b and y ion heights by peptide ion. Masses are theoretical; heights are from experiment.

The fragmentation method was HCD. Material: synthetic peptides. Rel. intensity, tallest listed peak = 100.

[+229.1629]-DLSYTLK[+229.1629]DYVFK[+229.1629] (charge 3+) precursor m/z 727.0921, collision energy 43
345.197/100 [b1]
697.900/63 [b8++]
523.344/59 [y2]
376.276/51 [y1]
545.313/38 [b3]
785.476/38 [y4]
458.281/28 [b2]
809.424/25 [b5]
622.413/22 [y3]
708.377/21 [b4]
900.503/20 [y5]
779.432/15 [b9++]
922.508/12 [b6]
640.387/10 [b7++]
629.384/7 [y6++]
828.966/7 [b10++]
736.450/6 [y8++]
685.926/4 [y7++]
861.498/4 [y10++]
918.040/4 [y11++]
817.982/3 [y9++]
902.500/3 [b11++]
1394.793/3 [b8]

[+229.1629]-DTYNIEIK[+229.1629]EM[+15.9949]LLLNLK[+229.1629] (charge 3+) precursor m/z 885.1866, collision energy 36
376.276/100 [y1]
782.935/84 [b9++]
603.403/78 [y3]
716.487/74 [y4]
965.478/64 [b6]
1218.733/63 [y8]
718.414/60 [b8++]
345.197/53 [b1]
829.571/50 [y5]
723.351/49 [b4]
489.360/45 [y2]
836.435/35 [b5]
856.453/35 [b10++]
1078.562/35 [b7]
969.537/34 [b12++]
942.655/28 [y6]
446.245/26 [b2]
609.308/23 [b3]
912.995/22 [b11++]
1083.100/17 [b14++]
1026.079/13 [b13++]
1139.642/12 [b15++]
845.041/9 [y10++]
909.562/9 [y11++]
788.499/8 [y9++]
1023.126/6 [y13++]
1089.690/6 [y7]
1104.657/5 [y14++]

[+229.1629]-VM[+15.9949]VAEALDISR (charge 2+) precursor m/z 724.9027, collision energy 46
375.235/100 [y3]
175.119/75 [y1]
329.239/52 [b1]
674.383/21 [y6]
262.151/18 [y2]
476.274/11 [b2]
490.262/9 [y4]
874.463/8 [y8]
575.342/7 [b3]
775.422/7 [b5]
973.531/7 [y9]
646.380/5 [b4]
603.346/4 [y5]
803.426/4 [y7]
846.459/4 [b6]

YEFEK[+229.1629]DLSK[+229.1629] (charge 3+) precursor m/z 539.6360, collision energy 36
463.308/100 [y2]
662.897/91 [y7++]
376.276/86 [y1]
293.113/41 [b2]
524.842/40 [y5++]
589.363/30 [y6++]
691.419/27 [y4]
576.392/26 [y3]
727.419/16 [y8++]
1041.509/3 [b6]

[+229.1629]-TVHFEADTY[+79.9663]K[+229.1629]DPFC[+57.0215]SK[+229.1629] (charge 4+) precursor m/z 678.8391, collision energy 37
567.345/100 [b3]
284.176/99 [b3++]
430.286/90 [b2]
422.232/81 [b5++]
867.460/79 [y5]
376.276/72 [y1]
623.338/67 [y3]
463.308/51 [y2]
357.710/36 [b4++]
615.966/36 [b11+++]
515.264/27 [b7++]
457.750/25 [b6++]
842.415/25 [y9++]
331.218/19 [b1]
670.376/19 [y7++]
843.456/18 [b5]
899.928/16 [y10++]
935.447/16 [y11++]
770.407/15 [y4]
791.891/12 [y8++]
982.487/12 [y6]
434.233/11 [y5++]
923.445/10 [b11++]
312.173/7 [y3++]
1029.520/7 [b7]

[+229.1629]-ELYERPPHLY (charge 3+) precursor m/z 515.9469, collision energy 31
509.282/100 [b6++]
460.756/69 [b5++]
626.330/50 [y5]
557.808/39 [b7++]
295.165/9 [y2]
920.504/5 [b5]
182.081/4 [y1]
432.224/2 [y3]

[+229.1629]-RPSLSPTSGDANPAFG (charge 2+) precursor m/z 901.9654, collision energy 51
614.330/100 [b10++]
386.271/88 [b1]
223.108/45 [y2]
1227.653/31 [b10]
770.472/18 [b5]
556.817/13 [b9++]
570.356/12 [b3]
683.440/11 [b4]
528.306/10 [b8++]
391.198/5 [y4]
294.145/4 [y3]
1112.626/4 [b9]
1412.733/4 [b12]
968.573/3 [b7]
483.324/2 [b2]

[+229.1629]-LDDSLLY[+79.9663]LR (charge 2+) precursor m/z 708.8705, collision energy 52
573.308/100 [b3]
175.119/87 [y1]
660.340/72 [b4]
458.281/30 [b2]
343.254/29 [b1]
773.424/21 [b5]
288.203/17 [y2]
844.433/10 [y6]
531.233/8 [y3]
644.317/5 [y4]
757.401/4 [y5]
886.508/4 [b6]

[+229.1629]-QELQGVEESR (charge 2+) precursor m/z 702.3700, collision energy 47
262.151/100 [y2]
175.119/71 [y1]
487.271/67 [b2]
358.229/50 [b1]
785.435/24 [b5]
600.355/22 [b3]
391.194/20 [y3]
728.414/16 [b4]
676.326/7 [y6]
917.469/7 [y8]
520.236/4 [y4]
884.504/4 [b6]
804.385/3 [y7]
1046.511/3 [y9]
619.305/2 [y5]
1013.547/2 [b7]